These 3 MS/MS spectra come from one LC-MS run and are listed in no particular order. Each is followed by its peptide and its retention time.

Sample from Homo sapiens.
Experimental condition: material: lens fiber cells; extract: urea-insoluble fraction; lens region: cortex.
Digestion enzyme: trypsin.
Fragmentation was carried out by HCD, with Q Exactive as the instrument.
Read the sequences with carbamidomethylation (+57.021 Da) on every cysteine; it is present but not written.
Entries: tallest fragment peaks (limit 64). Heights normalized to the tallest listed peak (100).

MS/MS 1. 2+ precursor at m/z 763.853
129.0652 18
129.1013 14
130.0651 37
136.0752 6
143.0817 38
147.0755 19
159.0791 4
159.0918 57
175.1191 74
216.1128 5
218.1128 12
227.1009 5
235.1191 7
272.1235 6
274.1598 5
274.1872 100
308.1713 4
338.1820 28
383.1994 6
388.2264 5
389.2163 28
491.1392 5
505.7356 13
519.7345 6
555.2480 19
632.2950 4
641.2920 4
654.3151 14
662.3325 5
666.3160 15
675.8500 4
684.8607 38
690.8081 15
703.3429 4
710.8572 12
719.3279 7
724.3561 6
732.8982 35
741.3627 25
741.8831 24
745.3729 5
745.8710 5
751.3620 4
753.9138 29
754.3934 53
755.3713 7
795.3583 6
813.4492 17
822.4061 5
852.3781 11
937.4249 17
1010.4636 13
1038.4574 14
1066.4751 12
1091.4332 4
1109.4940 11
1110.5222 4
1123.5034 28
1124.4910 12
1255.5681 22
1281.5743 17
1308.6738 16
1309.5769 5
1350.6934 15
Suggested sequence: AAEPERPADEGWAGA (near certain, 99%)
Interpreted peaks: 147.0755 y2 +GA; 218.1128 y3 +A; 1255.5681 y12; 143.0817 b2 +AA; 272.1235 b3 +E; 654.3151 b6 +PER; 751.3620 b7 +P; 822.4061 b8 +A; 937.4249 b9 +D; 1066.4751 b10 +E; 1123.5034 b11 +G; 1309.5769 b12 +W; 690.8081 b13++ +A; 719.3279 b14++ +G; 129.0652 y2-H2O; 1281.5743 a12; 383.1994 int PER; 666.3160 int PERPAD; 159.0918 immonium W
tR = 34.7 min

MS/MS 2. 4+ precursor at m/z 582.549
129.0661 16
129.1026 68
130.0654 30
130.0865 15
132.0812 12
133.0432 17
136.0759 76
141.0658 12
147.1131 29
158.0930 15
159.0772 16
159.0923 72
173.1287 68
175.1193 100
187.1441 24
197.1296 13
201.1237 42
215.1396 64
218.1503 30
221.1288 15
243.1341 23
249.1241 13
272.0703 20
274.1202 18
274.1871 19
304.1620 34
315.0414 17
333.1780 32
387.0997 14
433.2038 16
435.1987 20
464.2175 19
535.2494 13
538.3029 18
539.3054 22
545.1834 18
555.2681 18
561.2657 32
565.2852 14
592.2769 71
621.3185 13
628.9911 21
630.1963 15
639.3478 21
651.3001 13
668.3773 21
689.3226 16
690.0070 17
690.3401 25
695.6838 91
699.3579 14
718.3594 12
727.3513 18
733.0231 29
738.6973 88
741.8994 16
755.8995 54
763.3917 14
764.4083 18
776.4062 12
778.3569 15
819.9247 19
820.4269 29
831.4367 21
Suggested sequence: LEAELREIRAEAEQQQQ[Deamidated]ER (very likely, 95%)
Interpreted peaks: 175.1193 y1 +R; 304.1620 y2 +E; 433.2038 y3 +Q[Deamidated]; 561.2657 y4 +Q; 689.3226 y5 +Q; 628.9911 y15+++; 695.6838 y17+++ +AE; 738.6973 y18+++ +E; 243.1341 b2 +LE; 755.8995 b13++; 819.9247 b14++ +Q; 718.3594 b18+++; 158.0930 y1-NH3; 215.1396 a2; 820.4269 b14++ iso1
tR = 40.6 min

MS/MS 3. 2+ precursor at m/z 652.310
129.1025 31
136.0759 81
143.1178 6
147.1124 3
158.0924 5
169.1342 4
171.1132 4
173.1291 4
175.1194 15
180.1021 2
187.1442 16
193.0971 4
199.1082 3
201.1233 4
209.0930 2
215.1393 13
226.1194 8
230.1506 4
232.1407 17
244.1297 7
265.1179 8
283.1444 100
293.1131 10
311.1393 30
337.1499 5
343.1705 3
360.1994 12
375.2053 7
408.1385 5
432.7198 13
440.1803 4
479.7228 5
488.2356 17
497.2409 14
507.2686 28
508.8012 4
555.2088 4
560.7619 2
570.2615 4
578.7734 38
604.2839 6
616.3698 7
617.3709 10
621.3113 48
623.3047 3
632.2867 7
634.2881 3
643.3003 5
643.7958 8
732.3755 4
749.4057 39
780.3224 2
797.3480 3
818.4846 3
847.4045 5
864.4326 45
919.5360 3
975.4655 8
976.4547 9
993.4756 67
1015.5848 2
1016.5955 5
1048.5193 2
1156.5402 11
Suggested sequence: FYEDKNFQGR (near certain, 99%)
Interpreted peaks: 175.1194 y1 +R; 232.1407 y2 +G; 360.1994 y3 +Q; 507.2686 y4 +F; 621.3113 y5 +N; 749.4057 y6 +K; 375.2053 y6++; 864.4326 y7 +D; 432.7198 y7++; 993.4756 y8 +E; 497.2409 y8++; 1156.5402 y9 +Y; 578.7734 y9++; 311.1393 b2 +FY; 440.1803 b3 +E; 555.2088 b4 +D; 797.3480 b6 +KN; 158.0924 y1-NH3; 343.1705 y3-NH3; 604.2839 y5-NH3; 732.3755 y6-NH3; 847.4045 y7-NH3; 975.4655 y8-H2O; 976.4547 y8-NH3; 488.2356 y8-H2O++; 570.2615 y9-NH3++; 780.3224 b6-NH3; 283.1444 a2; 643.3003 parent-H2O++; 643.7958 parent-NH3++; 244.1297 int DK; 265.1179 int YE-CO; 293.1131 int YE; 408.1385 int YED; 136.0759 immonium Y
tR = 38.6 min